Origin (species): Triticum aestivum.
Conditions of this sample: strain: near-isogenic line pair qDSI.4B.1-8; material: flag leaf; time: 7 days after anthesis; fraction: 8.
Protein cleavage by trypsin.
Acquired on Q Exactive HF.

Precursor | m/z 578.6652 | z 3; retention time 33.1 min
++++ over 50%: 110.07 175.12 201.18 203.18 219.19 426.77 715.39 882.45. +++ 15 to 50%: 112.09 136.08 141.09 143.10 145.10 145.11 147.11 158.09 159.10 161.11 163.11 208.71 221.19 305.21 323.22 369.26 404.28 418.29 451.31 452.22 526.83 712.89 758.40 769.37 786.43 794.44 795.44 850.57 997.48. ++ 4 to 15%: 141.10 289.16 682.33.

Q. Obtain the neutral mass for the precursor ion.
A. The value is 1732.974 Da, the product of (m/z − 1.00728) and 3.

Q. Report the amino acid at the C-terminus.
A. R, arginine.

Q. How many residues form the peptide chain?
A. The peptide is 9 residues long.

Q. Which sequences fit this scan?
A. [iTRAQ8plex]-K[iTRAQ8plex]N[Deamidated]LSMVYNR
ID confidence: 99%
Close rivals: none

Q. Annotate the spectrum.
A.
426.77 b2++
175.12 y1
882.45 y7
997.48 y8
136.08 imm. Y
769.37 y6
369.26 b1++
452.22 y3
158.09 y1-NH3
112.09 imm. R-NH3
526.83 b4++
682.33 y5
289.16 y2

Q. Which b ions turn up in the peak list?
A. b1, b2 and b4.

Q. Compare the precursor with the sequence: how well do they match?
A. The m/z should be 578.6658 in theory, so the error is -1.0 ppm.